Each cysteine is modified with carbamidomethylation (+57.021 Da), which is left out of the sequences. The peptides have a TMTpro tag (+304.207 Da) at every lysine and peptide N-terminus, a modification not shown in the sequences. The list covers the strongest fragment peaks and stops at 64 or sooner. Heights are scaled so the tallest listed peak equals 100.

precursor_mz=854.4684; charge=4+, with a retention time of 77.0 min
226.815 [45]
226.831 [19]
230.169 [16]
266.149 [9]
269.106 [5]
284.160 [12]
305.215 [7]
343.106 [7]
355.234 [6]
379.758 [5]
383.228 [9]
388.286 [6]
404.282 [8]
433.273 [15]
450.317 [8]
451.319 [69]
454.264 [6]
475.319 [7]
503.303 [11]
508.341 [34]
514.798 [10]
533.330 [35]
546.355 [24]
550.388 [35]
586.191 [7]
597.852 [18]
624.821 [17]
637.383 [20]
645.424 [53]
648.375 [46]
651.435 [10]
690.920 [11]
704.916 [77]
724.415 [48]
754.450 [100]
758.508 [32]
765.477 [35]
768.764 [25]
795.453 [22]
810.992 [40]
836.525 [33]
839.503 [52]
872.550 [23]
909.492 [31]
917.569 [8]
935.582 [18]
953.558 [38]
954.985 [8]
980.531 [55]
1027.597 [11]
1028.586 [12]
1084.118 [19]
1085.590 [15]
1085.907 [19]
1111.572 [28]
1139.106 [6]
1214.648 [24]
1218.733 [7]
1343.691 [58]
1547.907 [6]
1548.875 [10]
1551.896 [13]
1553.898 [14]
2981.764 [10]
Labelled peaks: 451.32 y(1) +K | 508.34 y(2) +G | 637.38 y(3) +E | 724.42 y(4) +S | 795.45 y(5) +A | 909.49 y(6) +N | 980.53 y(7) +A | 1111.57 y(8) +M | 624.82 y(9)++ +H | 404.28 b(1) +V | 533.33 b(4)++ +KND | 597.85 b(5)++ +E | 648.38 b(6)++ +T | 704.92 b(7)++ +L | 754.45 b(8)++ +V | 810.99 b(9)++ +L | 839.50 b(10)++ +G | 953.56 b(12)++ +VE | 1084.12 b(14)++ +FN | 768.76 b(15)+++ +H | 269.11 internal-HM | 305.22 cleaved tag
Interpretation: VKNDETLVLGVEFNHMANASEGK (99%)
Mods: only the fixed ones | Chemical formula: C131[13C]21H247N33[15N]6O46S | Precursor mass error: +0.3 ppm | Bonds covered: 18 of 22 | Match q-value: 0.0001 | Protein match: PilZ domain-containing protein (Bd2880, Q6MJA1) | Protein positions: 188-210 | Taxon: Bdellovibrio bacteriovorus | Neutral mass: 3413.844 Da | Order not shown by the fragments: K2-D4, V11-E12, F13-N14

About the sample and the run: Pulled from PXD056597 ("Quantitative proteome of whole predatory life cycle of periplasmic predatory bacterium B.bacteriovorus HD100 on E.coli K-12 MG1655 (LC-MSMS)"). Sample: Bdellovibrio bacteriovorus HD100. The sample was digested using trypsin. The instrument was Orbitrap Fusion Lumos.